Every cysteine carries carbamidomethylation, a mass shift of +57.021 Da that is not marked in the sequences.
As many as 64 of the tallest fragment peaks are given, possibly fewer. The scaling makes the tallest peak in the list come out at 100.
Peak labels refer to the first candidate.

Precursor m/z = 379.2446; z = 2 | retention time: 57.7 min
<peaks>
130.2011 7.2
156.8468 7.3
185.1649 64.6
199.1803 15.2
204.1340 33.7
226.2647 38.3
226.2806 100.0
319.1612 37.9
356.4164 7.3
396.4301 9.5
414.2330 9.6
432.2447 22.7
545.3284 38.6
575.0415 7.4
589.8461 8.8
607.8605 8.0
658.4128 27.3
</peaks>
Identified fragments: y2 +GK (204.1340), y3 +D (319.1612), y4 +L (432.2447), y5 +L (545.3284), y6 +L (658.4128), y4-H2O (414.2330), a2 (185.1649)
Peptide candidates:
#1 VLLLDGK (0.99)
PTMs: none; Error: +0.1 ppm; Matched intensity: 53%; Cleavages seen: 5 of 6

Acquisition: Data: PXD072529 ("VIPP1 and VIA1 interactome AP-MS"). Species listed for the study: Synechocystis sp. PCC 6803 and Chlamydomonas reinhardtii. The sample: extract: co-immunoprecipitation eluate, in-gel trypsin digest. The digesting enzyme was trypsin. Note that fragmentation was by HCD.